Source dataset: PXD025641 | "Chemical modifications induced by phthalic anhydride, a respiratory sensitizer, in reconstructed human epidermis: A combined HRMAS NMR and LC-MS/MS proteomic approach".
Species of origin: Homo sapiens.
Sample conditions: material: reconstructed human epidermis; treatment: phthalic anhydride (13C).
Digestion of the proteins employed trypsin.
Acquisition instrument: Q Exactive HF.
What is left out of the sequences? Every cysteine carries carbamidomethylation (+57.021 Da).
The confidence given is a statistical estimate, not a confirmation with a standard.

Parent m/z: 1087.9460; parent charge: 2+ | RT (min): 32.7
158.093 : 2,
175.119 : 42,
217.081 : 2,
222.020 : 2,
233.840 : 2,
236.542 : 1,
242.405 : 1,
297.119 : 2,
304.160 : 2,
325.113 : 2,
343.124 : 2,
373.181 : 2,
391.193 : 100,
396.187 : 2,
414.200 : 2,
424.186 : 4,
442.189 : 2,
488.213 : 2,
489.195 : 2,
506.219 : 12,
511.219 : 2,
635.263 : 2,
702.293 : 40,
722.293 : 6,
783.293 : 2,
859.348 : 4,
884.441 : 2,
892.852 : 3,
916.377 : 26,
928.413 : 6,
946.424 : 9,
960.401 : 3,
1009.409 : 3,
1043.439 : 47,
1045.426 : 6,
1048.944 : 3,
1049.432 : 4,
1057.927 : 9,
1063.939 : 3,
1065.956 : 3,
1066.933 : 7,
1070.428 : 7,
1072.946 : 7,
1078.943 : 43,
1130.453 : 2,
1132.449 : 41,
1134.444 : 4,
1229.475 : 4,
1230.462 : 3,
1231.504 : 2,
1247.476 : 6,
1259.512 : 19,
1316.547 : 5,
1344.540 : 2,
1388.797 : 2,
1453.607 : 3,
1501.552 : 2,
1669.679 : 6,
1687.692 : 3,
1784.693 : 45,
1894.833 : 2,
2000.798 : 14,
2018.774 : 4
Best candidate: (-17.03)-QGSSVSQDRDSEGHSEDSER
Reliability: 99%
Modifications: cyclisation to pyroglutamate on the N-terminus | Calculated monoisotopic mass: 2173.8744 Da | Explained intensity: 85% | Backbone bonds with an ion: 15 of 19 | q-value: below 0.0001 | Species: Homo sapiens | Residues the ladder does not order: Q1-S3, S6-D8
Peak labels: y1+ (175.119) | y2+ (304.160) | y3+ (391.193) | y4+ (506.219) | y5+ (635.263) | y6+ (722.293) | y7+ (859.348) | y8+ (916.377) | y9+ (1045.426) | y10+ (1132.449) | y11+ (1247.476) | y12++ (702.293) | y17++ (960.401) | b4+ (343.124) | b5+ (442.189) | b9+ (928.413) | b10+ (1043.439) | b12+ (1259.512) | b13+ (1316.547) | b14+ (1453.607) | b16+ (1669.679) | b17+ (1784.693) | b17++ (892.852) | b19+ (2000.798) | y1-NH3+ (158.093) | y3-H2O+ (373.181) | y4-H2O+ (488.213) | y4-NH3+ (489.195) | y11-H2O+ (1229.475) | y11-NH3+ (1230.462) | b4-H2O+ (325.113) | b5-H2O+ (424.186) | b6-H2O+ (511.219) | a5+ (414.200) | parent-H2O++ (1078.943) | int(SE) (217.081)